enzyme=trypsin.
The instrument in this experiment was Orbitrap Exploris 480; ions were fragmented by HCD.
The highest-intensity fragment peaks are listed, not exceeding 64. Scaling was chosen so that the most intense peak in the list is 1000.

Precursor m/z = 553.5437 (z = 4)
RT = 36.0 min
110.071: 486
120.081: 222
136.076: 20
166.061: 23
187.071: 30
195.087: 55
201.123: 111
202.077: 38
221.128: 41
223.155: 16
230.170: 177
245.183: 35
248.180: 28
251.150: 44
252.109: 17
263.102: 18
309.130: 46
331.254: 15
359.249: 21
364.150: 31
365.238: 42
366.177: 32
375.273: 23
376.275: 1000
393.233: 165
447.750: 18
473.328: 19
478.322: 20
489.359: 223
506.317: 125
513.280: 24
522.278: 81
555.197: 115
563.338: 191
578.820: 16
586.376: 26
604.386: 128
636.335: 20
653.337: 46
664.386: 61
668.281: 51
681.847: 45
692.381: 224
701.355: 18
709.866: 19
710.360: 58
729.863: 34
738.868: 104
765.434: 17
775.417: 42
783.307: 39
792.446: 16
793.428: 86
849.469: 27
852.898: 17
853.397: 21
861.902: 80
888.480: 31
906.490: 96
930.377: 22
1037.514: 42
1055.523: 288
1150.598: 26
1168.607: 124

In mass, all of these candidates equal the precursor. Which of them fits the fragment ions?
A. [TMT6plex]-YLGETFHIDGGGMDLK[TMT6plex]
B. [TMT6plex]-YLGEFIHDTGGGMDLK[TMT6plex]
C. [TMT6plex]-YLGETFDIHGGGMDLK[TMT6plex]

It's C: [TMT6plex]-YLGETFDIHGGGMDLK[TMT6plex].

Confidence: near certain, 99%
Fragment assignments:
  110.07 imm(H)
  120.08 imm(F)
  136.08 imm(Y)
  187.07 internal GE
  195.09 internal HG
  223.16 internal IH-CO
  230.17 intact tag
  245.18 y2++
  251.15 internal IH
  252.11 internal HGG
  263.10 internal FD
  309.13 internal HGGG
  359.25 y1-NH3
  364.15 internal TFD
  365.24 a1
  366.18 internal DIH
  376.28 y1
  393.23 b1
  478.32 a2
  489.36 y2
  506.32 b2
  522.28 y8++
  563.34 b3
  578.82 y9++
  586.38 y3-H2O
  604.39 y3
  636.34 y10++
  653.34 b9++
  664.39 a4
  681.85 b10++
  692.38 b4
  701.36 b11-H2O++
  709.87 y11++
  710.36 b11++
  729.86 b12-H2O++
  738.87 b12++
  765.43 a5
  775.42 b5-H2O
  792.45 y5
  793.43 b5
  849.47 y6
  852.90 b14-H2O++
  853.40 b14-H2O++ M+1
  861.90 b14++
  888.48 y7-H2O
  906.49 y7
  1037.51 b7-H2O
  1055.52 b7
  1150.60 b8-H2O
  1168.61 b8